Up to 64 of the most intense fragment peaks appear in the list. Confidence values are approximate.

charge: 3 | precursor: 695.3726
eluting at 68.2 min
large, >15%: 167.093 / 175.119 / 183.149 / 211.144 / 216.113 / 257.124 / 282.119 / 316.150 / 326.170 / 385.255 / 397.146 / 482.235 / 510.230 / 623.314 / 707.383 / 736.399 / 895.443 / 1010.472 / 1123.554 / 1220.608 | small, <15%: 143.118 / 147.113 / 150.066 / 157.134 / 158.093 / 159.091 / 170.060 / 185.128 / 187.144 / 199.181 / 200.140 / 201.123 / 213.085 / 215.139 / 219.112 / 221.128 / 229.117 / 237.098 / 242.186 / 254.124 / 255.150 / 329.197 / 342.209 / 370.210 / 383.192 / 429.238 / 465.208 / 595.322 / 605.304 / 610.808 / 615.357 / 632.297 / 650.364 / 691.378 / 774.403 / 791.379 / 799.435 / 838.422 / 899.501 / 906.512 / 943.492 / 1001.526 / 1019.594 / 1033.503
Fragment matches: 175.119 y1 +R; 650.364 y6; 707.383 y7 +G; 838.422 y8 +M; 895.443 y9 +G; 1010.472 y10 +D; 1123.554 y11 +L; 1220.608 y12 +P; 610.808 y12++; 282.119 b2 +(cam)-HS; 397.146 b3 +D; 510.230 b4 +I; 623.314 b5 +I; 736.399 b6 +L; 158.093 y1-NH3; 605.304 b5-H2O; 167.093 a1; 254.124 a2; 482.235 a4; 595.322 a5; 183.149 internal-PL-CO; 201.123 internal-SI; 211.144 internal-PL; 229.117 internal-DI; 242.186 internal-LK; 316.150 internal-SDI; 326.170 internal-PLD; 383.192 internal-PLDG
Proposed peptide: (cam)-HSDIILKPLDGMGGASIFR
Assignment confidence: 65%
Next best: H(cam)SDIILKPLDGMGGASIFR - 10%; something else - 25%
The peaks do not settle the modification site.

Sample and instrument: The sample was taken from Escherichia coli. The proteins were cleaved with trypsin. Acquisition: HCD on Q Exactive.